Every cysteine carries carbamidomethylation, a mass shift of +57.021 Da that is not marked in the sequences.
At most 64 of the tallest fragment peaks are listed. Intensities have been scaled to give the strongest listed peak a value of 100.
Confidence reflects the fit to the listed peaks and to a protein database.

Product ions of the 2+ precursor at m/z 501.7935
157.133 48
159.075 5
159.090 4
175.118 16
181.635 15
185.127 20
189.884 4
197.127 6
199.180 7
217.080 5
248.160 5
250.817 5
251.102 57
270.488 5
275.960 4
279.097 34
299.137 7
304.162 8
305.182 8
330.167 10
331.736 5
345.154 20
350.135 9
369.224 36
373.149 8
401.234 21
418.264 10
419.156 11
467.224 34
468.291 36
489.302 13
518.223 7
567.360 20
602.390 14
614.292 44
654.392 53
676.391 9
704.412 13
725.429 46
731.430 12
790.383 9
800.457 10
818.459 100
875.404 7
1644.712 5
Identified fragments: 248.160: y2, 305.182: y3, 418.264: y4, 489.302: y5, 602.390: y6, 731.430: y7, 818.459: y8, 185.127: b2, 401.234: y4-NH3, 800.457: y8-H2O, 157.133: a2, 330.167: int. LSE
Shortlist:
- ALSELALGTK | high
PTMs: none | Calculated mass: 1001.5757 Da | Precursor error: -3.3 ppm | Protein: Importin subunit beta-4 (KAP123, P40069) | Protein positions: 672-681 | Protein's organism: Saccharomyces cerevisiae | Cleavage: one end was not made by the enzyme | Stretches of unproven order: A1-L2, T9-K10

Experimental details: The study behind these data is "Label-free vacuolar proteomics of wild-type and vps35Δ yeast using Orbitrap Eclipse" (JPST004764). Sample from Saccharomyces cerevisiae. Experimental condition: strain: BY4741; material: isolated vacuoles; genotype: wild type; time: stationary phase. Digestion: trypsin. Data were collected with HCD fragmentation on Orbitrap Eclipse.